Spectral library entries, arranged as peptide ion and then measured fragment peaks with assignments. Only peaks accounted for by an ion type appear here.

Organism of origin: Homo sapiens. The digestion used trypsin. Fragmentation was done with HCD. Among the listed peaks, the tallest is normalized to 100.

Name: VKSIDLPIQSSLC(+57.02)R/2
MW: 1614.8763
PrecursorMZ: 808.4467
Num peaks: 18
175.118 3 y1
228.171 24 b2
315.203 10 b3
316.148 11 int(SID)
339.201 4 int(PIQ)
426.236 5 int(PIQS)
535.259 3 y4
543.310 11 b5
622.298 6 y5
628.400 3 a6
656.392 6 b6
750.356 5 y6
799.932 3 p-NH3(2+)
863.428 4 y7
960.491 100 y8
1073.576 37 y9
1188.596 32 y10
1388.727 34 y12
Match confidence: 0.99

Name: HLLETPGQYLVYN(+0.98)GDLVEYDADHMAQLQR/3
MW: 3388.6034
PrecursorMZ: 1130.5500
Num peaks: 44
110.072 35 Imm-H
136.076 10 Imm-Y
175.120 9 y1
223.156 62 a2
251.150 100 b2
283.140 6 int(PGQ)
303.179 6 y2
346.224 35 b3-H2O
364.234 18 b3
416.262 9 y3
493.282 37 b4
520.262 5 b9(2+)
535.262 4 y9(2+)
544.322 16 y4
576.315 40 b5-H2O
594.327 39 b5
615.360 35 y5
658.361 6 int(PGQYLV)
674.311 9 y11(2+)
707.869 5 b12(2+)
746.397 27 y6
844.907 9 y14(2+)
876.460 22 b8
883.454 45 y7
899.449 5 b16-NH3(2+)
998.490 9 y8
1039.518 27 b9
1069.507 38 y9
1069.983 9 y18(2+)
1119.518 8 y19(2+)
1124.543 29 p-H2O(3+)
1152.612 20 b10
1176.074 7 y20(2+)
1184.556 21 y10
1251.667 39 b11
1347.606 19 y11
1390.156 25 y24-NH3(2+)
1398.654 69 y24(2+)
1414.724 6 b12
1476.660 34 y12
1478.682 15 b26-H2O(2+)
1513.699 15 y26(2+)
1570.264 38 y27(2+)
1575.701 18 y13
Match confidence: 0.95